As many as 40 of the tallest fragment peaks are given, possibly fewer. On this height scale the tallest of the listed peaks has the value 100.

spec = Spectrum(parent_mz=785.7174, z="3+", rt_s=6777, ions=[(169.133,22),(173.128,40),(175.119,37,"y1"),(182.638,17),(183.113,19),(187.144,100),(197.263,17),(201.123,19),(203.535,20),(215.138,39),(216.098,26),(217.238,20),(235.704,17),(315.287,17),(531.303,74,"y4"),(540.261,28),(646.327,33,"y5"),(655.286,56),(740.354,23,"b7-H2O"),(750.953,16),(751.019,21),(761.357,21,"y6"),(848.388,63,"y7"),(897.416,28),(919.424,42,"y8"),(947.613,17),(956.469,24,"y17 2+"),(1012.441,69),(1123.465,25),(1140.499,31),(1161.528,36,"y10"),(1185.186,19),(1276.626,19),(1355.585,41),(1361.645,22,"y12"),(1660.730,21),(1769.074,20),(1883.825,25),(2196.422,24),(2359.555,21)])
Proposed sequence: ESLNSNIVHSINQASDDWGIR 90%
PTMs: none
Chemical formula: C99H155N31O36
Monoisotopic mass: 2354.1251 Da
Precursor mass error: +2.2 ppm
Explained intensity: 30%
Cleavages seen: 9 of 20
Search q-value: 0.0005
Protein match: Stomatin-like protein 2, mitochondrial (STOML2, A0A671V5B4)
Location: 158-178
Protein's organism: Sparus aurata

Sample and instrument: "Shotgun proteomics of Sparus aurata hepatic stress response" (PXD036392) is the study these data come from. Species sampled: Sparus aurata. Recorded for this sample: material: liver; trial: net handling; time: 45 days. The protein sample was treated with trypsin for digestion. Acquisition was done on Q Exactive.